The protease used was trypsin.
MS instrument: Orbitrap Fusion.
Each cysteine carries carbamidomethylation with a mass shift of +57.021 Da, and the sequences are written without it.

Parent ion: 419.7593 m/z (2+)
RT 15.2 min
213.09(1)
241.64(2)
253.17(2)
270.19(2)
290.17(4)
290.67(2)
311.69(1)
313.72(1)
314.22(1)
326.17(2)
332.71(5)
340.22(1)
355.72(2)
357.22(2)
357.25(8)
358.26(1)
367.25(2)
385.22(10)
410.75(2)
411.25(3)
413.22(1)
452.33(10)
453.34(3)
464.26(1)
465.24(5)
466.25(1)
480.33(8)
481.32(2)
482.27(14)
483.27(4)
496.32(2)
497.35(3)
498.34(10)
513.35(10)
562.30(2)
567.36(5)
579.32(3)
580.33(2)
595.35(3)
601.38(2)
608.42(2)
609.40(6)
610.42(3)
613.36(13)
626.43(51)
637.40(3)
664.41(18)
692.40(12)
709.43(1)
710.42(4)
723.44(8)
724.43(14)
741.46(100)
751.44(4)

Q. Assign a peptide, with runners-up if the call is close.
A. PDLRPIK, 99%

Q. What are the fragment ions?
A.
mz,ion
213.09,b2
241.64,b4++
270.19,internal-LR
290.17,b5++
313.72,y5++
326.17,b3
340.22,y3-NH3
357.25,y3
367.25,internal-LRP
385.22,internal-DLR
410.75,parent-H2O++
411.25,parent-NH3++
464.26,b4-H2O
465.24,b4-NH3
480.33,internal-LRPI
482.27,b4
496.32,y4-NH3
513.35,y4
562.30,b5-NH3
579.32,b5
609.40,y5-NH3
626.43,y5
664.41,a6
692.40,b6
723.44,y6-H2O
724.43,y6-NH3
741.46,y6

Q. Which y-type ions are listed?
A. y3, y4, y5 and y6.

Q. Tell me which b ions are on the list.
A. b2, b3, b4, b5 and b6.